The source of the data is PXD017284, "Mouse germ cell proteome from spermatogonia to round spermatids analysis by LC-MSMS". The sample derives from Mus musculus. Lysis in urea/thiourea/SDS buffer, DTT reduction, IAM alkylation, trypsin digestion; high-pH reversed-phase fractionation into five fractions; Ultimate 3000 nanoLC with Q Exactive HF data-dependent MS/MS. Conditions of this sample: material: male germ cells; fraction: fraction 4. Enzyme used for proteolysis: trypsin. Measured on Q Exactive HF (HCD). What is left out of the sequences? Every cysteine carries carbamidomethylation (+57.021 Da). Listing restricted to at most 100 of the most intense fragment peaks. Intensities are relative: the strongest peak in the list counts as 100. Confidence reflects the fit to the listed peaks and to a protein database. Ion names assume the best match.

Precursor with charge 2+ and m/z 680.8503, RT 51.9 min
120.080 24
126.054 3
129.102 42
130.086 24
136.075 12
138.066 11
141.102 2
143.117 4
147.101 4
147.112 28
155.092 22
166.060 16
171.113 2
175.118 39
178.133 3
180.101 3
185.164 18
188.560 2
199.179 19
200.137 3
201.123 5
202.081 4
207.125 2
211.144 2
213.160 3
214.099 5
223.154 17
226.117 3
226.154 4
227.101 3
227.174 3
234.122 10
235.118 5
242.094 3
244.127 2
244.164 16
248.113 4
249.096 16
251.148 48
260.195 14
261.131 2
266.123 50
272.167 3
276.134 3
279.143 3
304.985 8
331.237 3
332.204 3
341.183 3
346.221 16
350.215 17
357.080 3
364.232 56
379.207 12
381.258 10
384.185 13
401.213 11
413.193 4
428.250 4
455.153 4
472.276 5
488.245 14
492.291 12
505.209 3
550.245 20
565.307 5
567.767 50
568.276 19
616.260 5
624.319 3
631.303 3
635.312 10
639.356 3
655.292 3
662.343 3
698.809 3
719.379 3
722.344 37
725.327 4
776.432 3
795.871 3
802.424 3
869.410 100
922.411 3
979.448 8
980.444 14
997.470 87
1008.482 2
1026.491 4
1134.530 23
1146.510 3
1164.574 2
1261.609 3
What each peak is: y_7+ = 869.410 | y_8+ = 997.470 | b_3+ = 364.232 | HQ internal = 266.123 | y_9++ = 567.767 | LH internal = 251.148 | y_1+ = 175.118 | y_6+ = 722.344 | immonium F = 120.080 | y_9+ = 1134.530 | a_2+ = 199.179 | LH-CO internal = 223.154 | b_3-H2O+ = 346.221 | y_8-NH3+ = 980.444 | y_4+ = 488.245 | y_3-NH3+ = 384.185 | b_4+ = 492.291 | LHQ internal = 379.207 | y_3+ = 401.213 | y_5+ = 635.312 | HQF internal = 413.193 | QF internal = 276.134 | b_5+ = 639.356 | PE internal = 227.101 | b_2+ = 227.174
Interpretation: LLHQFSFSPER, secure, 99%
PTMs: none; Calculated mass: 1359.6935 Da; Precursor mass error: -5.5 ppm; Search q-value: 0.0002; Protein match: Anaphase-promoting complex subunit 2 (Anapc2, Q8BZQ7); Residues: 542-552; Organism: Mus musculus; Neutral mass: 1359.686 Da